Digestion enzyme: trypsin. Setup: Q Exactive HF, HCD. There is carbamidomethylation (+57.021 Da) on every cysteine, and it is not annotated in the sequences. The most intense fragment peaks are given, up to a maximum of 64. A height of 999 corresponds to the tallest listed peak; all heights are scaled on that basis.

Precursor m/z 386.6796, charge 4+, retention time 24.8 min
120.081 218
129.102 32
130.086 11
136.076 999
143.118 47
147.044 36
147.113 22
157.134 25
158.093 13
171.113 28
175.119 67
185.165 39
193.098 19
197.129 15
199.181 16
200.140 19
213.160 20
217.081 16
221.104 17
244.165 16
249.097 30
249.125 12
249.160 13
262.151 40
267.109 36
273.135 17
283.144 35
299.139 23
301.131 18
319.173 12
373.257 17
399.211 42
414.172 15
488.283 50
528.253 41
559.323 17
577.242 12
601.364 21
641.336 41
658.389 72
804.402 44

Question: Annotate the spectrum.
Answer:
ion	m/z
imm(F)	120.081
imm(Y)	136.076
y1-NH3	158.093
y1	175.119
EH-H2O internal	249.097
y2	262.151
EH internal	267.109
HY-CO internal	273.135
a2	299.139
HY internal	301.131
y3	399.211
y4	528.253
YFEH internal	577.242
y5	641.336
y6	804.402

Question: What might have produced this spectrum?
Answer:
#1 YYFEHYIEHSR (confidence 99%)